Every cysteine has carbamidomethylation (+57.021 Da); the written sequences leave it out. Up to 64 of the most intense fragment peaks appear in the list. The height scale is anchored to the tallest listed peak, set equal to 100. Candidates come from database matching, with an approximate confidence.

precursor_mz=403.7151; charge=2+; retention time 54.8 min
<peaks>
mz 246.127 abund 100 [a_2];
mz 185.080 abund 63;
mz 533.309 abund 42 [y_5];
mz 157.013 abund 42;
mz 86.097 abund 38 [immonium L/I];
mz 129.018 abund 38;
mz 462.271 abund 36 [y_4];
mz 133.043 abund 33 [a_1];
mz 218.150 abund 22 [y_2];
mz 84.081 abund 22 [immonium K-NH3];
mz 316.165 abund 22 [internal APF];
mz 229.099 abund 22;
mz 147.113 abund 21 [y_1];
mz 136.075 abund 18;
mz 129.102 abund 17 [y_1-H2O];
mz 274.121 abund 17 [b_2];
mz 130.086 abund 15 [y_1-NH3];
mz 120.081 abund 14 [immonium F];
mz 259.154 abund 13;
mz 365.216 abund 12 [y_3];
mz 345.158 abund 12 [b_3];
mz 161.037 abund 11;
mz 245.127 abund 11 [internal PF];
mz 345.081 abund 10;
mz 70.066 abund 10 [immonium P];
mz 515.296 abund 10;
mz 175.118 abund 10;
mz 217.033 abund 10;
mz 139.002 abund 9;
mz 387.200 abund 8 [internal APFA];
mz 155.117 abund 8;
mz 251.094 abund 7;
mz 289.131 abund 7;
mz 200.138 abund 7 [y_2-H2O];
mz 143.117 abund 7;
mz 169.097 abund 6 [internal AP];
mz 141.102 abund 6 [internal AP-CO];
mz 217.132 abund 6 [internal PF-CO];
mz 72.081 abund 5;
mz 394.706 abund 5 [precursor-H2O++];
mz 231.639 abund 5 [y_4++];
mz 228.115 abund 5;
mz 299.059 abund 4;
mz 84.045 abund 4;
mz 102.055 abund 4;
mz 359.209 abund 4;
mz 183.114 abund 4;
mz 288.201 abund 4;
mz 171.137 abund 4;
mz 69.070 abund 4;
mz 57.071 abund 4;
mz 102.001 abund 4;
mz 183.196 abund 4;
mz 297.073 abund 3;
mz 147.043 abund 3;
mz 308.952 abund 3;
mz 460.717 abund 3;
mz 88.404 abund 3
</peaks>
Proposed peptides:
  CLAPFAK (confidence 98%)
PTMs: only the fixed ones
Molecular formula: C37H59N9O9S
Precursor error: +0.0 ppm
Explained intensity: 58%
Backbone bonds with an ion: 5 of 6
From protein: Glyceraldehyde-3-phosphate dehydrogenase (BATR1942_14955, A0ABM5M1G9)
Position in protein: 156-162
Termini: one end was not made by the enzyme

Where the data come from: Taxon: Bacillus atrophaeus ATCC 9372. Conditions of this sample: strain: ATCC 9372; material: spores; extract: SDS-PAGE single band, trypsin digest. Peptides were produced with trypsin as the protease. Spectra from Q Exactive HF.